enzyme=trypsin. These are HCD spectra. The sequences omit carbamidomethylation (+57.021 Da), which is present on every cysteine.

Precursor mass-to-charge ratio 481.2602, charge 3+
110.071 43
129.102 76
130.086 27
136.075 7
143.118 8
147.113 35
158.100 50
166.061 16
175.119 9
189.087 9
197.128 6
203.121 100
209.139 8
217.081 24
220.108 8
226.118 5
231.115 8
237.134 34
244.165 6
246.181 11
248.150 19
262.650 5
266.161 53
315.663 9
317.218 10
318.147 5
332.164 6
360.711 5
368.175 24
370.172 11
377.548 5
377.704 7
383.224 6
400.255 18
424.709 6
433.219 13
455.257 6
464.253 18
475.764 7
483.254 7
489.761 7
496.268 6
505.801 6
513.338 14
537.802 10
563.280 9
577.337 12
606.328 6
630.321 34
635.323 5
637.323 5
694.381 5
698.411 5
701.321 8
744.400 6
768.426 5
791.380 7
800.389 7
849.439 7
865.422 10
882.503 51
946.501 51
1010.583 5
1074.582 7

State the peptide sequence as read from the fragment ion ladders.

The precursor ion at m/z 481.2602 carries charge 3+, so its neutral mass is 1440.759 Da.

Start at 19.018 (water plus a proton) and follow the y series from the C-terminus:
y1 147.113: +128.095 = K
y2 246.181: +99.068 = V
y3 317.218: +71.037 = A
y4 464.253: +147.035 = M(+15.99)
y5 577.337: +113.084 = L/I
y? 849.439: +272.102 = a gap (residues unknown)
y? 946.501: +97.062 = P
Step from the final y ion to the whole peptide (MH+): 495.27 = a gap (residues unknown)

b series read N-terminus first; origin at a proton (1.007):
b2 231.115: +230.108 = tentatively E + T, or M + V, order unknown
b3 368.175: +137.060 = H
b4 496.268: +128.093 = K

These steps get as far as [gap 230.108]HKP[gap 272.102]LM(+15.99)AVK, leaving the gaps open. L = Leu or Ile.

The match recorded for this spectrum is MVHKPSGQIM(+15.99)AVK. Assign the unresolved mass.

MV weighs 230.109, for the gap of 230.108.
SGQ weighs 272.112, for the gap of 272.102.
Total: 1440.758 Da calculated, 1440.759 Da from the precursor.

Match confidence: confident, 99%
Fragment annotation: H immonium at 110.071, y1-18 at 129.102, y1-17 at 130.086, y1 at 147.113, a2 at 203.121, int(VH-28) at 209.139, b2 at 231.115, int(VH) at 237.134, y2 at 246.181, int(HK) at 266.161, y3 at 317.218, int(M(+15.99)AV) at 318.147, b6-17^2+ at 332.164, b3 at 368.175, int(PSGQ) at 370.172, y4-64 at 400.255, b8-17^2+ at 424.709, b8^2+ at 433.219, y4 at 464.253, int(PSGQI) at 483.254, b9^2+ at 489.761, b4 at 496.268, y10-64^2+ at 505.801, y5-64 at 513.338, y10^2+ at 537.802, b10^2+ at 563.280, y5 at 577.337, y11^2+ at 606.328, y8 at 849.439, y9-64 at 882.503, y9 at 946.501